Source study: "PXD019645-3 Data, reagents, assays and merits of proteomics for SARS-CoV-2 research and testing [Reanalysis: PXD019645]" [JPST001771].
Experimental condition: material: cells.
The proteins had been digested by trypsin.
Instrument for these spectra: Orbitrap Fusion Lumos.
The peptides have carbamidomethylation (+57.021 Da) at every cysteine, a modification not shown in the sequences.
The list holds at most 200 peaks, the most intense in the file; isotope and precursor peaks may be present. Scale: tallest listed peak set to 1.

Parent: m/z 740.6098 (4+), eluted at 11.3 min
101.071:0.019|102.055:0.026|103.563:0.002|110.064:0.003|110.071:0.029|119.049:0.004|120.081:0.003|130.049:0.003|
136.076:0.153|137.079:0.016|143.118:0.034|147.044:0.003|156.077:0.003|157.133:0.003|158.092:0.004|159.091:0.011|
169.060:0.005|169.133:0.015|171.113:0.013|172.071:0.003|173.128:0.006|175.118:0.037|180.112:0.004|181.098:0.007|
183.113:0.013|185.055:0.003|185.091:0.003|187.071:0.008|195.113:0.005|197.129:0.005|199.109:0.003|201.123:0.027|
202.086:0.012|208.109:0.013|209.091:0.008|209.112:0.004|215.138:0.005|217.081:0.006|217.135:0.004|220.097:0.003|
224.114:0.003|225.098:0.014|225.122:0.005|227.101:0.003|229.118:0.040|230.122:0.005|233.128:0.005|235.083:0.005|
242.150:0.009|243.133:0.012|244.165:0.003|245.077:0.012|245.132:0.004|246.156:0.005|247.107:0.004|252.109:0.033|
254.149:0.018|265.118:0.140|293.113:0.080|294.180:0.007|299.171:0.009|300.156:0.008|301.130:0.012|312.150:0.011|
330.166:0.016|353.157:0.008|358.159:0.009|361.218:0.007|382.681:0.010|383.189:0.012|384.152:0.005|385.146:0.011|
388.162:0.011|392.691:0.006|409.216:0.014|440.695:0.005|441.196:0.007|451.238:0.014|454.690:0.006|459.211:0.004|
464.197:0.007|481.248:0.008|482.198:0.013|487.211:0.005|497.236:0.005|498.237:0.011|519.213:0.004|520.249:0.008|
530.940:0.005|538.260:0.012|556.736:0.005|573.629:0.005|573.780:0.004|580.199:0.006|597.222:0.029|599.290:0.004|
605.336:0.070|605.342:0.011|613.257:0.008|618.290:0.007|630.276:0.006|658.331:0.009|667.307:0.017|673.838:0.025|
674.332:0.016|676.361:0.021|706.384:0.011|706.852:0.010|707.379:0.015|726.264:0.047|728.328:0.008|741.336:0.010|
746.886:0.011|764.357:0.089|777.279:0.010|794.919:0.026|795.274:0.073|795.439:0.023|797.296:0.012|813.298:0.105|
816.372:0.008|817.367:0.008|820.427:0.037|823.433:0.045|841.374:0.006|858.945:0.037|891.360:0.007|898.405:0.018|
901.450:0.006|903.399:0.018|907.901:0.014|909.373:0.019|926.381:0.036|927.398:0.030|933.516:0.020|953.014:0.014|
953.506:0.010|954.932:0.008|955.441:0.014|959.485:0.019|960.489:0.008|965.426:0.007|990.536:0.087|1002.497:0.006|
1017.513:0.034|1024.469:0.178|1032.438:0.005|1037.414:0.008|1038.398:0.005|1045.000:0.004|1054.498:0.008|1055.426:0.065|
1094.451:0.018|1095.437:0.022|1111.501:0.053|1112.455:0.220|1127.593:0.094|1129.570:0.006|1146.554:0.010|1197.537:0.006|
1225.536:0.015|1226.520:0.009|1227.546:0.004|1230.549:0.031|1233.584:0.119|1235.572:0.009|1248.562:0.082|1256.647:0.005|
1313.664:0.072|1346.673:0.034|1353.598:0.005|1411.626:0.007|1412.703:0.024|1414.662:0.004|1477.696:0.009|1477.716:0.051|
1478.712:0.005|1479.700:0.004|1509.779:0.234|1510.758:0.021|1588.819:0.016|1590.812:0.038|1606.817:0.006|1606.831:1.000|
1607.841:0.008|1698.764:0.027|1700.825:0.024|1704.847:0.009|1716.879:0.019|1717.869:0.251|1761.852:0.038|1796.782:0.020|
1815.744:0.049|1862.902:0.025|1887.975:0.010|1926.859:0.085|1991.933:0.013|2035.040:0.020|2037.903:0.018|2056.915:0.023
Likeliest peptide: NHTEDESLEGIQPPVGEHGLNTPFSVR
Probability: 0.99
Modified residues: none | Precursor mass error: -0.2 ppm | Explained intensity: 56% | Bonds covered: 23 of 26 | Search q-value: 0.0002 | Order not fixed by the main ion series: N1-H2, P23-F24, S25-V26
Marked peaks: Q immonium = 101.071, E immonium = 102.055, H immonium = 110.071, F immonium = 120.081, GI-CO internal = 143.118, y1-NH3 = 158.092, EG-H2O internal = 169.060, PV-CO internal = 169.133, GI internal = 171.113, SL-CO internal = 173.128, y1 = 175.118, TP-H2O internal = 181.098, SL-H2O internal = 183.113, EG internal = 187.071, PP internal = 195.113, PV internal = 197.129, TP internal = 199.109, SL internal = 201.123, LE-CO internal = 215.138, ES internal = 217.081, a2 = 224.114, LE-H2O internal = 225.122, b2-NH3 = 235.083, IQ internal = 242.150, LE internal = 243.133, ED internal = 245.077, b2 = 252.109, PVG internal = 254.149, PPV internal = 294.180, GIQ internal = 299.171, LEG internal = 300.156, ESL internal = 330.166, b3 = 353.157, y3 = 361.218, PVGE internal = 383.189, b8-H2O++ = 454.690, ESLE internal = 459.211, b4 = 482.198, b9-H2O++ = 519.213, PVGEH internal = 520.249, b10++ = 556.736, b5-NH3 = 580.199, b5 = 597.222, y5 = 605.342, y6 = 706.384, b6 = 726.264, y14-NH3++ = 746.886, y15-H2O++ = 794.919, b7 = 813.298, y7 = 820.427, y16-H2O++ = 858.945, b17-H2O++ = 907.901, b8-NH3 = 909.373, b8 = 926.381, y8 = 933.516, y18++ = 953.014, y9 = 990.536, y19++ = 1017.513, b9-H2O = 1037.414, b9-NH3 = 1038.398, b9 = 1055.426, b10-H2O = 1094.451, b10-NH3 = 1095.437, b10 = 1112.455, y10 = 1127.593, a11 = 1197.537, b11 = 1225.536, y11 = 1256.647, y12 = 1313.664, b12 = 1353.598, y13 = 1412.703, y26-NH3++ = 1414.662, y14 = 1509.779, y15-H2O = 1588.819, y15 = 1606.831, y15 isotope = 1607.841, y16-H2O = 1716.879, y16-NH3 = 1717.869, y18-NH3 = 1887.975